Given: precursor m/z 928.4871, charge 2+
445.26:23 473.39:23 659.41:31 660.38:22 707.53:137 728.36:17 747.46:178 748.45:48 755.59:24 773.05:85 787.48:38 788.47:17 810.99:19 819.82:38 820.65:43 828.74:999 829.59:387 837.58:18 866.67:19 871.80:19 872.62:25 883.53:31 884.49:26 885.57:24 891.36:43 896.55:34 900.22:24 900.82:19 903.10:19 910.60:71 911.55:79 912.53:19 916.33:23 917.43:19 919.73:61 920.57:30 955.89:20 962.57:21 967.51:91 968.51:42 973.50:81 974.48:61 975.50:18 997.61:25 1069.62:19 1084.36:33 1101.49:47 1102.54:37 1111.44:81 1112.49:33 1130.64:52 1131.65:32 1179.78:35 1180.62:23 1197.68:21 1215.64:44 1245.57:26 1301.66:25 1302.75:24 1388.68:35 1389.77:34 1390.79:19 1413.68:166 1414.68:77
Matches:
1) LSPGLSSLQGEQWANLR (0.99)
PTMs: none
Calculated mass: 1854.9588 Da
Precursor mass error: +0.5 ppm
Intensity explained: 39%
Backbone bonds with an ion: 9 of 16
Measured neutral mass: 1854.960 Da
Fragment matches: 473.39 [y4], 659.41 [y5], 755.59 [b8], 787.48 [y6], 788.47 [y6 isotope], 828.74 [y15++], 883.53 [b9], 916.33 [y7], 973.50 [y8], 974.48 [y8 isotope], 1069.62 [b11], 1101.49 [y9], 1102.54 [y9 isotope], 1301.66 [y11], 1302.75 [y11 isotope], 1388.68 [y12], 1389.77 [y12 isotope]

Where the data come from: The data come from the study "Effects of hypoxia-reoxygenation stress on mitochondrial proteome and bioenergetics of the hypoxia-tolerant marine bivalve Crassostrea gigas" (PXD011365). The sample was obtained from Magallana gigas. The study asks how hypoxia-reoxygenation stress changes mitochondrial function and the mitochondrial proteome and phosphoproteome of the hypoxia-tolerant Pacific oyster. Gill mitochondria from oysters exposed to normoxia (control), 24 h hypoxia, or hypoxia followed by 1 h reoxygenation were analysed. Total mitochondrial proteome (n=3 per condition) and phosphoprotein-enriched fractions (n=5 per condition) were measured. Recorded for this sample: material: gill mitochondria; extract: phosphoprotein-enriched mitochondrial proteins. Enzyme: trypsin. MS2 resolution: low (0.5 m/z tolerance).